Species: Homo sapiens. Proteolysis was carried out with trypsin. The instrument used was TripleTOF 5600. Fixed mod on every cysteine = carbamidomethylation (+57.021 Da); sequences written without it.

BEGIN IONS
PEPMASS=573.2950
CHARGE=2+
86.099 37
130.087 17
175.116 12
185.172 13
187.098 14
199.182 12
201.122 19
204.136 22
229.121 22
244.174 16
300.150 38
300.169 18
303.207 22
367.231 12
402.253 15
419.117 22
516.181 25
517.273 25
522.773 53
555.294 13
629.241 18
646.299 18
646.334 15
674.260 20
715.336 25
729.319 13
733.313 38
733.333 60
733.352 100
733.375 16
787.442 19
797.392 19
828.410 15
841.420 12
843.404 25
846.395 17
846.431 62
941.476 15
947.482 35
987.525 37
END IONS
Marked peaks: 86.099 (immonium L/I), 175.116 (y1), 300.150 (b3), 402.253 (y3), 517.273 (y4), 715.336 (y6-H2O), 733.352 (y6), 828.410 (y7-H2O), 843.404 (b8), 846.431 (y7)
Top candidate: ADLISEDVQR
Chance of being right: 99%
Formula: C47H80N14O19 | Theoretical neutral mass: 1144.5724 Da | Share of listed intensity explained: 35% | Protein match: Rho guanine nucleotide exchange factor 1 (ARHGEF1, Q92888) | Species: Homo sapiens | Order not shown by the fragments: A1-L3, S5-E6